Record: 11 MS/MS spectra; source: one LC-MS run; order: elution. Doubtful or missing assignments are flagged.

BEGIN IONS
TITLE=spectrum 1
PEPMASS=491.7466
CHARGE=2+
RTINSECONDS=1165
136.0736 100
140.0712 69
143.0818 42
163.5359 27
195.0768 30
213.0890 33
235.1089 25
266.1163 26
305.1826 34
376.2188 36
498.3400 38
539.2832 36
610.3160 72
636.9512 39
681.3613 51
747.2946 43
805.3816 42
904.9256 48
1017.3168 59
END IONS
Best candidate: unknown

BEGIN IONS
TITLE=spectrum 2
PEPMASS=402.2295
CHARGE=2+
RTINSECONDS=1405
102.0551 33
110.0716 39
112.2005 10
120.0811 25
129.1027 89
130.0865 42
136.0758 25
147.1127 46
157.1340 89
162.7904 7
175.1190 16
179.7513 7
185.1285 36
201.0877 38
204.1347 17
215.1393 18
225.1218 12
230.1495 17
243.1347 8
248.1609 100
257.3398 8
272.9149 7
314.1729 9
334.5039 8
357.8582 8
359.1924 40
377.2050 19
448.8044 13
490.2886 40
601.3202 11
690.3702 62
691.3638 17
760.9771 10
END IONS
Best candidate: LAELETK
ID confidence: 0.98
Fragment assignments:
y1 147.1127
y2 248.1609
y3 377.2050
y4 490.2886
y6 690.3702
b2 185.1285
b3 314.1729
y1-H2O 129.1027
y1-NH3 130.0865
y2-H2O 230.1495
y3-H2O 359.1924
y5-H2O 601.3202
a2 157.1340
AE internal 201.0877
EL-CO internal 215.1393
EL-H2O internal 225.1218
EL internal 243.1347
immonium E 102.0551

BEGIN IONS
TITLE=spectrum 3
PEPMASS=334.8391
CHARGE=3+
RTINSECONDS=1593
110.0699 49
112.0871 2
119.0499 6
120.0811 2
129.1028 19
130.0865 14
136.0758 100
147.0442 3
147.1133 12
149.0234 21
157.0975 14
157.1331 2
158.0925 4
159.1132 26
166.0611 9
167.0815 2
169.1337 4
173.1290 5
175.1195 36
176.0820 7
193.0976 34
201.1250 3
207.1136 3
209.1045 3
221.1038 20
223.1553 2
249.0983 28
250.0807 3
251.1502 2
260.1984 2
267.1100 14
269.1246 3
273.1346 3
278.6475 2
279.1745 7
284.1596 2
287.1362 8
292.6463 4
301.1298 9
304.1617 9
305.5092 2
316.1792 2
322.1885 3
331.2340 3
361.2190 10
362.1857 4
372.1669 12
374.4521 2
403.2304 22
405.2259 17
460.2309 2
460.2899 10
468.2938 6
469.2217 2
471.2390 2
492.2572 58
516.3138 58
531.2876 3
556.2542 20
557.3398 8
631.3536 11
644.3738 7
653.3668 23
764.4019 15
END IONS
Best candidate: GYEHLVER
ID confidence: 0.90
Fragment assignments:
y1 175.1195
y2 304.1617
y3 403.2304
y4 516.3138
y5 653.3668
y1-NH3 158.0925
y2-NH3 287.1362
y6-H2O 764.4019
a2 193.0976
HL-CO internal 223.1553
EH-H2O internal 249.0983
HL internal 251.1502
EH internal 267.1100
immonium H 110.0699
immonium R-NH3 112.0871
immonium Y 136.0758

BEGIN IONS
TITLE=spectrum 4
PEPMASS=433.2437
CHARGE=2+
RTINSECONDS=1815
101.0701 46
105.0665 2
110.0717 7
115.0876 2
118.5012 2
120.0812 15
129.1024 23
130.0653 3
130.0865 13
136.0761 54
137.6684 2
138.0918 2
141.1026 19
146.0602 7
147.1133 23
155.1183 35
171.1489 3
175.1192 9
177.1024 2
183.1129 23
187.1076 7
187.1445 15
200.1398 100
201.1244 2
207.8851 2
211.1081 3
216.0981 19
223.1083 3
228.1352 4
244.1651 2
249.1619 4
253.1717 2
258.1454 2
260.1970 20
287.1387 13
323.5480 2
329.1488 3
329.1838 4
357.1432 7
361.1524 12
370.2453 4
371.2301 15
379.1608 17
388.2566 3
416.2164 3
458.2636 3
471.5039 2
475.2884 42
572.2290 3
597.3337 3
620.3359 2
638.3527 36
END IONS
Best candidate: NIYSQLK
ID confidence: 0.85
Also possible: other 0.15
Fragment assignments:
y1 147.1133
y2 260.1970
y3 388.2566
y4 475.2884
y5 638.3527
b2 228.1352
y1-H2O 129.1024
y1-NH3 130.0865
y3-H2O 370.2453
y3-NH3 371.2301
y4-NH3 458.2636
y5-H2O 620.3359
b2-NH3 211.1081
a2 200.1398
SQ internal 216.0981
SQL internal 329.1838
YSQ-H2O internal 361.1524
YSQ internal 379.1608
immonium Q 101.0701
immonium Y 136.0761

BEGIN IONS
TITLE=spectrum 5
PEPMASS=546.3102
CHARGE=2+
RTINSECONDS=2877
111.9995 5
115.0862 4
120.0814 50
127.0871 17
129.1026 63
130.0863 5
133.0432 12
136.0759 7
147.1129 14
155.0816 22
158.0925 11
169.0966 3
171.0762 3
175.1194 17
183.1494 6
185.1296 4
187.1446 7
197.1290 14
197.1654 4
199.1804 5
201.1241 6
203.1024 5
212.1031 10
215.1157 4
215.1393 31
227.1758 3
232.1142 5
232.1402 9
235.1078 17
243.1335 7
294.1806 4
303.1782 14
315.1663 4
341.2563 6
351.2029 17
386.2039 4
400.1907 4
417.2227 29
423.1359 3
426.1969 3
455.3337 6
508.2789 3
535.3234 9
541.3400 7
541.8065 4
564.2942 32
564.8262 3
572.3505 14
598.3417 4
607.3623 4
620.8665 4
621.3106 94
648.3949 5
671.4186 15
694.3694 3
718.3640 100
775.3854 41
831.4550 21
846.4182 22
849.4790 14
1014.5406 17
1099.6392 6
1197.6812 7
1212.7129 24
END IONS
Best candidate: ELNSLAIGFK
ID confidence: 0.80
Also possible: other 0.20
Fragment assignments:
y1 147.1129
y2 294.1806
y3 351.2029
y5 535.3234
y8 849.4790
b2 243.1335
y1-H2O 129.1026
y1-NH3 130.0863
b4-H2O 426.1969
a2 215.1393
immonium F 120.0814
Further peaks fit a co-eluting peptide: KVLEETKADLLVAGPGFNAGR/4 at m/z 547.06, with y1 175.1194, y2 232.1402, y3 303.1782, b3 341.2563, y4 417.2227, y6 621.3106, y7 718.3640, y8 775.3854, y9 846.4182, b9 1014.5406

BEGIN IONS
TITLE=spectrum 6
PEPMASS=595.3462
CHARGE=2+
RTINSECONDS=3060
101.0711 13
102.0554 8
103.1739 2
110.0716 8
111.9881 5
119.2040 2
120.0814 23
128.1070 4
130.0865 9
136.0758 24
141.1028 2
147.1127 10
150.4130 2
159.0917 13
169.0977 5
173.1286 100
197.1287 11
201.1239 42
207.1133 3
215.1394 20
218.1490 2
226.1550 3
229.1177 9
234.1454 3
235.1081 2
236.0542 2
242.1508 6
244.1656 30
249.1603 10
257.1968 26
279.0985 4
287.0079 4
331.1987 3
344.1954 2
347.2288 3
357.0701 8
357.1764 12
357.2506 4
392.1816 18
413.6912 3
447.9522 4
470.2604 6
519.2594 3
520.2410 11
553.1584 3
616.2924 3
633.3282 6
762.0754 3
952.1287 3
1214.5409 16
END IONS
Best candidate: TVLYDLQIPK
ID confidence: 0.45
Also possible: other 0.55
Fragment assignments:
y1 147.1127
y2 244.1656
y3 357.2506
b2 201.1239
y1-NH3 130.0865
y2-H2O 226.1550
a2 173.1286
DL internal 229.1177
LQ internal 242.1508
YD internal 279.0985
DLQ internal 357.1764
LYD internal 392.1816
DLQI internal 470.2604
YDLQ internal 520.2410
immonium Q 101.0711
immonium Y 136.0758

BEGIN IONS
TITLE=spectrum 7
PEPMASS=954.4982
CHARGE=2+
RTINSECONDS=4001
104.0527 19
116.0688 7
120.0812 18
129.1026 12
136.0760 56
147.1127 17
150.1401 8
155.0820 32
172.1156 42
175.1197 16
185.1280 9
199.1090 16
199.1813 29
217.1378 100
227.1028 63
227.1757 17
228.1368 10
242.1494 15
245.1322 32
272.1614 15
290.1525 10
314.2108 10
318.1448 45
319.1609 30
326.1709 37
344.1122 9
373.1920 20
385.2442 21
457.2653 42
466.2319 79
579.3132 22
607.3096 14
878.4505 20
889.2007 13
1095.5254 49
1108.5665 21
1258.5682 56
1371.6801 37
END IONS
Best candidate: MIAGLNSITEGELIFGDK
ID confidence: 0.90
Fragment assignments:
y1 147.1127
y3 319.1609
y4 466.2319
y5 579.3132
y8 878.4505
y10 1108.5665
b2 245.1322
b4 373.1920
y1-H2O 129.1026
a2 217.1378
IAG internal 242.1494
immonium M 104.0527
immonium F 120.0812

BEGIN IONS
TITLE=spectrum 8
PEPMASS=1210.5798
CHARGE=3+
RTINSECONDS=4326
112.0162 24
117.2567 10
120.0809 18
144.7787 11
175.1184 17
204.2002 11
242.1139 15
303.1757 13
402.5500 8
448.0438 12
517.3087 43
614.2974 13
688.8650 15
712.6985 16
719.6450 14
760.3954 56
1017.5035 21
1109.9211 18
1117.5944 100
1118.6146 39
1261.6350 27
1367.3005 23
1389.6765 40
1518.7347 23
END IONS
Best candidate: ASTFVQMAAVFDNEEVGSGTAQGAGSPFLQDTIQR
ID confidence: 0.60
Also possible: other 0.40
Fragment assignments:
y1 175.1184
y2 303.1757
y4 517.3087
y6 760.3954
y9 1117.5944
y11 1261.6350
b3-H2O 242.1139
immonium F 120.0809

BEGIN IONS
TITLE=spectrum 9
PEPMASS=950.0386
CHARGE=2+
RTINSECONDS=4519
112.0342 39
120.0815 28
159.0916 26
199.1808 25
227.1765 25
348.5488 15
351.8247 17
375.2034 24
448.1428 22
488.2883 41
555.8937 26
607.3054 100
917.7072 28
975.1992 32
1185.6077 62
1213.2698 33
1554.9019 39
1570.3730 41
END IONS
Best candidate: NFLLLIPEC[+57.0215]PLTVEIK
ID confidence: 0.60
Also possible: other 0.40
Fragment assignments:
y10 1185.6077
b3 375.2034
b4 488.2883
immonium F 120.0815

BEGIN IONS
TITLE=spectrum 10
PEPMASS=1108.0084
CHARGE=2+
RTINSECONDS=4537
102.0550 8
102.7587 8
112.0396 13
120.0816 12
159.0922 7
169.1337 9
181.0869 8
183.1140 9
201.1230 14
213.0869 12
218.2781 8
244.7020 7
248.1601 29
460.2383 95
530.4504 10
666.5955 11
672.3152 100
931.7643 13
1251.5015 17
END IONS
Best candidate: none found

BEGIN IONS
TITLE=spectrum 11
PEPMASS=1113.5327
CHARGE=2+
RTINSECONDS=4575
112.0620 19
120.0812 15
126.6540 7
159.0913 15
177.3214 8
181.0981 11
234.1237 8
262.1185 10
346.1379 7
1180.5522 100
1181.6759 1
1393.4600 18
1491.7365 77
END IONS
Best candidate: NFTGEWPTLPEMFEITASR
ID confidence: 0.60
Also possible: other 0.40
Fragment assignments:
y10 1180.5522
y13 1491.7365
b2 262.1185
b3-NH3 346.1379
a2 234.1237
immonium F 120.0812
immonium W 159.0913

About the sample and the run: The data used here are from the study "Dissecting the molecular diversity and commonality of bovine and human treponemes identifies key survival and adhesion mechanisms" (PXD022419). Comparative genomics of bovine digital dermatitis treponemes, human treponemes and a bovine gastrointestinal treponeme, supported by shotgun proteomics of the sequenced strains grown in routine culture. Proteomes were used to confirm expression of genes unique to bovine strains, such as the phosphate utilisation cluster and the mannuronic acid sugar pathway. Conditions of this sample: organism: Treponema pedis; material: cell pellet. Protein cleavage by trypsin. The mass spectrometer used for acquisition was Q Exactive.